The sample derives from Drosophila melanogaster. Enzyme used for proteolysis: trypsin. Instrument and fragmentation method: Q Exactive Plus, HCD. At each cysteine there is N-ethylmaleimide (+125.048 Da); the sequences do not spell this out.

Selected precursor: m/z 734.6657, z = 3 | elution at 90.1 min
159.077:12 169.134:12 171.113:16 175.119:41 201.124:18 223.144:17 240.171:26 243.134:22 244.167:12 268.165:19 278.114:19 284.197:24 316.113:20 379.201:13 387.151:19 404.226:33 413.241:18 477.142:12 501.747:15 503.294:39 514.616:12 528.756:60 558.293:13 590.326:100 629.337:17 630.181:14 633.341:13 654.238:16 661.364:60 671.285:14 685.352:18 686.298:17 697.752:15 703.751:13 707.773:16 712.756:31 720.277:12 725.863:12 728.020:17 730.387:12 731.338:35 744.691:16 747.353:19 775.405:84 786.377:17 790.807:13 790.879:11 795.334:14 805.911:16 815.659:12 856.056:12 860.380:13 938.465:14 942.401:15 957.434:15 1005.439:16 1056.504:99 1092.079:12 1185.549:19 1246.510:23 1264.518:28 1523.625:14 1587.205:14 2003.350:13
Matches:
1) KCYQVEEDGSYNASVQTR	near certain
Calculated monoisotopic mass: 2200.9695 Da; Error: +2.6 ppm; Share of listed intensity explained: 34%; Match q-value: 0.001; Precursor neutral mass: 2200.975 Da; Order not fixed by the main ion series: K1-V5, D8-S10, Q16-T17
Peak labels: y1+ (175.119), y3+ (404.226), y4+ (503.294), y5+ (590.326), y6+ (661.364), y7+ (775.405), y8+ (938.465), b5+ (747.353), b7+ (1005.439), b10+ (1264.518), y7-H2O++ (379.201), b10-H2O+ (1246.510), b12-H2O+ (1523.625)